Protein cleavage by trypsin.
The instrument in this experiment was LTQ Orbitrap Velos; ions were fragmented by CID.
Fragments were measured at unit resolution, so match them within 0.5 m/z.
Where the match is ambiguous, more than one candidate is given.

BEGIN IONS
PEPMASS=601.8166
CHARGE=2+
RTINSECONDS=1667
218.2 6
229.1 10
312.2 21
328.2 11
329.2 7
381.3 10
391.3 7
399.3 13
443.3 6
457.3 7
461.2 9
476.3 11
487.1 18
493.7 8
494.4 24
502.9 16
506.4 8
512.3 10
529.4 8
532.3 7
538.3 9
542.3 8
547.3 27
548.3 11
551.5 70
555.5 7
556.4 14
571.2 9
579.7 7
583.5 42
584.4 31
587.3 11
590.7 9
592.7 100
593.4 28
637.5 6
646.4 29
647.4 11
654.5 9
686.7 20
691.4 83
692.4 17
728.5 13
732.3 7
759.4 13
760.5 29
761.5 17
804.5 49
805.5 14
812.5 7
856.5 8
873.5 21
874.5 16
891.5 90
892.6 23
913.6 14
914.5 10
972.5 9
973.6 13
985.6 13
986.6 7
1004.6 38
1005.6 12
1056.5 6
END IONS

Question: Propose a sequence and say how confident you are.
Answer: TPLSLSQEEAK (almost certain)

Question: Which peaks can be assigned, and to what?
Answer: y2 = 218.2, b3 = 312.2, b4-H2O = 381.3, b4 = 399.3, y4 = 476.3, b5-H2O = 494.4, y9++ = 502.9, b5 = 512.3, y10-H2O++ = 542.3, y10++ = 551.5, y5-NH3 = 587.3, parent-H2O++ = 592.7, y6 = 691.4, y6 iso1 = 692.4, y7 = 804.5, y7 iso1 = 805.5, b8 = 856.5, y8 = 891.5, y8 iso1 = 892.6, b9 = 985.6, y9 = 1004.6, y9 iso1 = 1005.6, b10 = 1056.5

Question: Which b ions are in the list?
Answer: b3, b4, b5, b8, b9 and b10.

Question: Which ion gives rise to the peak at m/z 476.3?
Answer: m/z 476.3 is assigned as y4, that is, the last 4 residues (EEAK), charge 1+.

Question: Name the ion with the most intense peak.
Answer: Peak m/z 592.7 -> parent-H2O++: the whole peptide after loss of water.

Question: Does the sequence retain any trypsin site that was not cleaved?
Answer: No missed sites.